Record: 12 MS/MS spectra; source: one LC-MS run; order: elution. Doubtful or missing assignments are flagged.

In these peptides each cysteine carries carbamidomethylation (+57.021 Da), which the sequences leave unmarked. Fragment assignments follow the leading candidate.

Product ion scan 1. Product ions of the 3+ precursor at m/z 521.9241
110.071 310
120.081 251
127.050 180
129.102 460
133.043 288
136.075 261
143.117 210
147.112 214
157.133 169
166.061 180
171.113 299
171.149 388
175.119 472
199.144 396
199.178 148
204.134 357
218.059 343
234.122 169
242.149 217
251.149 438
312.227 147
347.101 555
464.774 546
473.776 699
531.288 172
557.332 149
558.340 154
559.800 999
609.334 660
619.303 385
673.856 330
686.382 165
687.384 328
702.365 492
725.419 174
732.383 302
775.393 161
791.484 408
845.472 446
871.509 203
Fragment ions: 133.043 -> a1 | 136.075 -> Y immonium | 175.119 -> y1 | 218.059 -> b2 | 347.101 -> b3 | 464.774 -> y7-H2O++ | 473.776 -> y7++ | 531.288 -> y8++ | 559.800 -> y9++ | 609.334 -> y10++ | 673.856 -> y11++ | 702.365 -> y12++
Hits:
- CGEVGDIYIPR(me)DR	possible, 45%
- CGEVGDIYIPRD(me)R	possible, 40%
- anything else	unlikely, 15%
Neutral mass: 1562.750 Da

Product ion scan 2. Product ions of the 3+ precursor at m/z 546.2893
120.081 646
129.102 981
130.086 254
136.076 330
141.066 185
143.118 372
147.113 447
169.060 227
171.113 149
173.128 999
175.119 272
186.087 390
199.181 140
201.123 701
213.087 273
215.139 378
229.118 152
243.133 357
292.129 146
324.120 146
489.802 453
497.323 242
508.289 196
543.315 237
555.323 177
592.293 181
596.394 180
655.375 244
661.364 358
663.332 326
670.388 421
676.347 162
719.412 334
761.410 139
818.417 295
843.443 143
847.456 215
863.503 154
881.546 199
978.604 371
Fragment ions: 129.102 -> y1-H2O | 130.086 -> y1-NH3 | 147.113 -> y1 | 169.060 -> b2-NH3 | 186.087 -> b2 | 489.802 -> y9++ | 543.315 -> y5 | 555.323 -> y10++ | 661.364 -> y12++ | 881.546 -> y8 | 978.604 -> y9
Hits:
- ANEPDMPPKLPEGLK picked at isotope +1	confident, 99%
Chemical formula: C72H118N18O23S
Neutral mass: 1635.846 Da (M+1 peak)

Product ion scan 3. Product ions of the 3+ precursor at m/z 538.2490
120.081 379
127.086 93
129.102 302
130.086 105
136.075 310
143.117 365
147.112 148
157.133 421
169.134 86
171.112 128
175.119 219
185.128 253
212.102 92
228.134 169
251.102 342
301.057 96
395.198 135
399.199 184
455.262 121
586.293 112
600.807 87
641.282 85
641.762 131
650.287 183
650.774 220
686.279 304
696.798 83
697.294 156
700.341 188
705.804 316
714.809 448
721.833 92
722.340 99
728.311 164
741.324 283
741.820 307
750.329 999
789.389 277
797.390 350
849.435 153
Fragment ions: 129.102 -> y1-H2O | 130.086 -> y1-NH3 | 147.112 -> y1 | 157.133 -> a2 | 185.128 -> b2 | 641.282 -> y11-H2O++ | 650.287 -> y11++ | 705.804 -> y12-H2O++ | 714.809 -> y12++ | 741.324 -> y13-H2O++ | 741.820 -> y13-NH3++ | 750.329 -> y13++
Hits:
- LAEAEETIESLNQK, carrying a calcium ion in place of two protons (+37.947 Da) at an undetermined site	unlikely, 20%
- IACNRYSVEPM(ox)EK	unlikely, 15%
- anything else	likely, 65%
Neutral mass: 1611.725 Da

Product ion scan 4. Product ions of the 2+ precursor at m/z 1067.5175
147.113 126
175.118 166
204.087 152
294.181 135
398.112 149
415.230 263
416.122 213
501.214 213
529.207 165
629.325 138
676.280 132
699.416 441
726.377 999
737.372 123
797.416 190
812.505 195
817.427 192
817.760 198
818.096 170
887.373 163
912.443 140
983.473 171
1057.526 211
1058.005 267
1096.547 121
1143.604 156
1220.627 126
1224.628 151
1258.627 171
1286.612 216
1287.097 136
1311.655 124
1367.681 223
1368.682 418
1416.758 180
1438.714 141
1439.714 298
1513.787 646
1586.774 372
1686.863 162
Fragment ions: 147.113 -> y1 | 416.122 -> b4-NH3 | 529.207 -> b5-NH3 | 676.280 -> b6-NH3 | 737.372 -> y6 | 1057.526 -> prec-H2O++ | 1058.005 -> prec-NH3++ | 1224.628 -> y11 | 1311.655 -> y12 | 1368.682 -> y13 | 1439.714 -> y14 | 1586.774 -> y15
Hits:
- QCSGIFAGSSASQ(deam)LNAEYLK picked at isotope +2	possible, 45%
- QCSGIFAGSSASQLNAEYLK picked at isotope +3	unlikely, 35%
- QCSGIFAGSSASQLN(deam)AEYLK picked at isotope +2	unlikely, 10%
Neutral mass: 2133.020 Da (M+2 peak)

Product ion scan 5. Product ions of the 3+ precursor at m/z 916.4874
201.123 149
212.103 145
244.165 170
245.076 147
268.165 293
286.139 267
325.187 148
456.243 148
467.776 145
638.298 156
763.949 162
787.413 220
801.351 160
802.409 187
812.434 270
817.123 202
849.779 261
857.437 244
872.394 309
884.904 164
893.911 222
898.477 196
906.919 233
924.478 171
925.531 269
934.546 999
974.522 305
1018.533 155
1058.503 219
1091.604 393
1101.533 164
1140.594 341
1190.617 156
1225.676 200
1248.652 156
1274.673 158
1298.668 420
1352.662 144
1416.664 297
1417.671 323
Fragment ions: 201.123 -> b2 | 268.165 -> int PAV | 286.139 -> int TSP | 325.187 -> int PQV | 467.776 -> y8++ | 812.434 -> y14++ | 849.779 -> y24+++ | 925.531 -> y17-H3PO4++ | 934.546 -> y8 | 974.522 -> y17++ | 1091.604 -> y21-H3PO4++ | 1140.594 -> y21++
Hits:
- SLPAVGSTSPQVPKPSIS(ph)PPPIQNLR	possible, 55%
- SLPAVGSTSPQVPKPS(ph)ISPPPIQNLR	unlikely, 5%
- anything else	possible, 40%
Neutral mass: 2746.440 Da

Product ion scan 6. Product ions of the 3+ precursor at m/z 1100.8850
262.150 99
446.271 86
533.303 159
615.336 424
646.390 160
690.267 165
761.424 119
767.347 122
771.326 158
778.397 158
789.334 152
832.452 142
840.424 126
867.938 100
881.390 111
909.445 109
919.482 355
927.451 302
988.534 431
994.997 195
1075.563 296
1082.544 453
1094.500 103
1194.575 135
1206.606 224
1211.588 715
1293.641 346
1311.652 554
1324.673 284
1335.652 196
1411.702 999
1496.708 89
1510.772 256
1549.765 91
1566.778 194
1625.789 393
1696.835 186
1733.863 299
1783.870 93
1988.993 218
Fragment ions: 615.336 -> y5 | 778.397 -> y6 | 840.424 -> b9 | 909.445 -> b10-H2O | 927.451 -> b10 | 988.534 -> y8 | 994.997 -> y18++ | 1075.563 -> y9 | 1194.575 -> b13-H2O | 1206.606 -> y10 | 1293.641 -> b14-H2O | 1311.652 -> b14 | 1335.652 -> y11 | 1549.765 -> y13 | 1566.778 -> b17 | 1733.863 -> y15 | 1988.993 -> y18
Hits:
- LHLSSSSGASPTSVPSAPSTLEMSPIYPEIEK picked at isotope +1	probable, 90%
Chemical formula: C144H231N35O51S
Neutral mass: 3299.633 Da (M+1 peak)

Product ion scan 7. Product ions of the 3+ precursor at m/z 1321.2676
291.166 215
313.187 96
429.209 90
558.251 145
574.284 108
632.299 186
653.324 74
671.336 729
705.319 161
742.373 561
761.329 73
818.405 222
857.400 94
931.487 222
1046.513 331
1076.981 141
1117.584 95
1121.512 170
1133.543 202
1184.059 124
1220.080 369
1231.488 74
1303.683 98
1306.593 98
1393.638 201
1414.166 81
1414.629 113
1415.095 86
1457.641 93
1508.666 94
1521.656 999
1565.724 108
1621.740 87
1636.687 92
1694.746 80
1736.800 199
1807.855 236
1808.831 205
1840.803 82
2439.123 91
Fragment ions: 291.166 -> y3 | 313.187 -> int PSK | 429.209 -> b5 | 558.251 -> b6 | 574.284 -> y6 | 632.299 -> int PSKGFD | 653.324 -> y7-H2O | 671.336 -> y7 | 705.319 -> b7 | 742.373 -> y8 | 761.329 -> y15++ | 818.405 -> b8 | 857.400 -> y9 | 931.487 -> b9 | 1046.513 -> b10 | 1076.981 -> y21++ | 1121.512 -> y11 | 1133.543 -> b11 | 1220.080 -> b23++ | 1457.641 -> y28++ | 1521.656 -> y15 | 1565.724 -> b15 | 1636.687 -> y16 | 1694.746 -> b16 | 1807.855 -> b17 | 2439.123 -> b23
Hits:
- GADGKEFLLDSPYGDELPSKGFDPGMDTYDAPPADGSK picked at isotope +2	confident, 99%
Chemical formula: C174H255N41O63S
Neutral mass: 3960.781 Da (M+2 peak)

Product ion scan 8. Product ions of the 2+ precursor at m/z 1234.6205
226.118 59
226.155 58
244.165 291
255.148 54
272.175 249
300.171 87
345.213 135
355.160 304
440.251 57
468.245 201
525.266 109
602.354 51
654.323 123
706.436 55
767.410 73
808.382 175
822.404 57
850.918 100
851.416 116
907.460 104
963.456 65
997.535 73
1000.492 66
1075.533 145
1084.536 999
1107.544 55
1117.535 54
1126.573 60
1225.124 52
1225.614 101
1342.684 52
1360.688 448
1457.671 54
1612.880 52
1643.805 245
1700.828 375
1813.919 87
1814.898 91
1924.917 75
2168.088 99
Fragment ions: 226.118 -> int PAG | 226.155 -> y2-H2O | 244.165 -> y2 | 272.175 -> a2 | 300.171 -> b2 | 345.213 -> y3 | 355.160 -> int PAGE | 468.245 -> int PAGEI | 525.266 -> int PAGEIG | 602.354 -> y6 | 654.323 -> b6 | 767.410 -> b7 | 822.404 -> y15++ | 850.918 -> y16++ | 851.416 -> y16++ M+1 | 907.460 -> y17++ | 997.535 -> y9 | 1000.492 -> y19++ | 1075.533 -> y21-H2O++ | 1084.536 -> y21++ | 1107.544 -> b11 | 1126.573 -> y10 | 1225.124 -> prec-H2O++ | 1225.614 -> prec-NH3++ | 1342.684 -> y12-H2O | 1360.688 -> y12 | 1643.805 -> y15 | 1700.828 -> y16 | 1813.919 -> y17
Hits:
- WIPAGEIGPGEPHEFTFSGLTPK picked at isotope +1	confident, 99%
Chemical formula: C116H167N27O33
Neutral mass: 2467.226 Da (M+1 peak)

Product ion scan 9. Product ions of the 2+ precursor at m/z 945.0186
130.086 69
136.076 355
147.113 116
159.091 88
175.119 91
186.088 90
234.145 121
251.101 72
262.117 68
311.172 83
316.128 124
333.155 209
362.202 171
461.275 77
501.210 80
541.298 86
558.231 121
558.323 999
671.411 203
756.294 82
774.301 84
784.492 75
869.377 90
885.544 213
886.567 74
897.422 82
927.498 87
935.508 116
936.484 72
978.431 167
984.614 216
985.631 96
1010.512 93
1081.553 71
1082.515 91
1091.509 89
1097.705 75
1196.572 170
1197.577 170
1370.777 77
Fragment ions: 130.086 -> y1-NH3 | 147.113 -> y1 | 186.088 -> b2 | 311.172 -> int PVN | 316.128 -> b3-NH3 | 333.155 -> b3 | 362.202 -> y3 | 461.275 -> y4 | 501.210 -> b5-NH3 | 541.298 -> y5-NH3 | 558.231 -> b6-NH3 | 558.323 -> y5 | 671.411 -> y6 | 774.301 -> b8-NH3 | 784.492 -> y7 | 885.544 -> y8 | 935.508 -> prec-H2O++ | 984.614 -> y9 | 1097.705 -> y10 | 1370.777 -> y13
Hits:
- QGFANGDTIVTLLPVNTK picked at isotope +1	confident, 98%
Chemical formula: C84H138N22O27
Neutral mass: 1888.023 Da (M+1 peak)

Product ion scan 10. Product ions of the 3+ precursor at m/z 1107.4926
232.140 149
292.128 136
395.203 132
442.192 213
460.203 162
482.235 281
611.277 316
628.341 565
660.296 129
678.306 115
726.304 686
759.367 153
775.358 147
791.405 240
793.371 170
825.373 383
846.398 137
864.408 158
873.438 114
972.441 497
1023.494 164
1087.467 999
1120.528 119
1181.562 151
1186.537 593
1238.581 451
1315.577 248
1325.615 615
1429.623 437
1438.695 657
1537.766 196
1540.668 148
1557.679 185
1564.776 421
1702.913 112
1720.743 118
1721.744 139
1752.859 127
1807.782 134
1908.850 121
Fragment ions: 232.140 -> y2 | 292.128 -> int QY | 395.203 -> y3 | 442.192 -> b5-H2O | 460.203 -> b5 | 482.235 -> y4 | 611.277 -> y5 | 726.304 -> y6 | 775.358 -> b8-H2O | 793.371 -> b8 | 825.373 -> y7 | 846.398 -> b9-H2O | 864.408 -> b9 | 972.441 -> y8 | 1087.467 -> y9 | 1120.528 -> b11 | 1186.537 -> y10 | 1315.577 -> y11 | 1429.623 -> y12 | 1557.679 -> y13 | 1720.743 -> y14 | 1721.744 -> y14 M+1 | 1807.782 -> y15
Hits:
- SAETAYGLAQQYQTSYQNEVDFVDESYGR picked at isotope +1	probable, 90%
- SAETAYGLAQQYQ(deam)TSYQNEVDFVDESYGR	unlikely, 5%
Chemical formula: C144H207N37O54
Neutral mass: 3319.456 Da (M+1 peak)

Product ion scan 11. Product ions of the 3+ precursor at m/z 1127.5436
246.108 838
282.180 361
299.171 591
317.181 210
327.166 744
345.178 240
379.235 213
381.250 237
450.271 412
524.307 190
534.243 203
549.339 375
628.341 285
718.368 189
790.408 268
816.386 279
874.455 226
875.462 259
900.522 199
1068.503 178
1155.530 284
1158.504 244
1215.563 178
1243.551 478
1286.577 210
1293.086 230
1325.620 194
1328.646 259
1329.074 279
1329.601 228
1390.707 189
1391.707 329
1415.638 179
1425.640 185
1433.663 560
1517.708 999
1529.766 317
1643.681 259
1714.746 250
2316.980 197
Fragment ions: 246.108 -> b3 | 282.180 -> int APL | 299.171 -> int LAN | 317.181 -> a4 | 327.166 -> b4-H2O | 345.178 -> b4 | 379.235 -> int PAPL | 381.250 -> int PLAV | 450.271 -> int PAPLA | 524.307 -> y4 | 549.339 -> int PAPLAV | 790.408 -> y6 | 1068.503 -> y8 | 1155.530 -> y9 | 1158.504 -> y20++ | 1243.551 -> y22++ | 1286.577 -> y10 | 1293.086 -> y23++ | 1415.638 -> y11 | 1433.663 -> y26++ | 1517.708 -> y28++ | 1643.681 -> y13 | 1714.746 -> y14
Hits:
- SGTVPAPLAVGLGAACELANNEMSYDHEYITK picked at isotope +2	probable, 90%
Chemical formula: C146H228N38O50S2
Neutral mass: 3379.609 Da (M+2 peak)

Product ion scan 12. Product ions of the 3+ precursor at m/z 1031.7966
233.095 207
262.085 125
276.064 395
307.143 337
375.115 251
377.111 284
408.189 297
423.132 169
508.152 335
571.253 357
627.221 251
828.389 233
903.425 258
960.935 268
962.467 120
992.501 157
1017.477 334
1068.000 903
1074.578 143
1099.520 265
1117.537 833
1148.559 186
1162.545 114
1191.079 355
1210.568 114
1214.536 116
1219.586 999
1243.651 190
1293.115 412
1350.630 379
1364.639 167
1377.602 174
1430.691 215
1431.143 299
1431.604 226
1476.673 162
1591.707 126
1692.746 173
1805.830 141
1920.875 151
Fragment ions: 233.095 -> b2 | 262.085 -> int TC | 276.064 -> int CD | 307.143 -> y2 | 375.115 -> b3-H2O | 377.111 -> int TCD | 408.189 -> y3 | 423.132 -> int CDF | 508.152 -> b4 | 571.253 -> y4 | 828.389 -> y7 | 903.425 -> y15++ | 960.935 -> y16++ | 1017.477 -> y17++ | 1068.000 -> y18++ | 1099.520 -> y9 | 1117.537 -> y19++ | 1191.079 -> y20++ | 1210.568 -> y21-H2O++ | 1214.536 -> y10 | 1219.586 -> y21++ | 1293.115 -> y22++ | 1350.630 -> y23++ | 1377.602 -> y11 | 1476.673 -> y12 | 1591.707 -> y13 | 1692.746 -> y14 | 1805.830 -> y15 | 1920.875 -> y16
Hits:
- MTCDFGFVTLDLTDVYDRDSGIYTCK picked at isotope +1	confident, 99%
Chemical formula: C134H202N32O46S3
Neutral mass: 3092.368 Da (M+1 peak)

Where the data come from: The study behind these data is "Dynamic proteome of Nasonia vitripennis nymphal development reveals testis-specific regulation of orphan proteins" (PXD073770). Sample source (organism): Nasonia vitripennis. Cleaved with trypsin. The mass spectrometer used for acquisition was Q Exactive HF.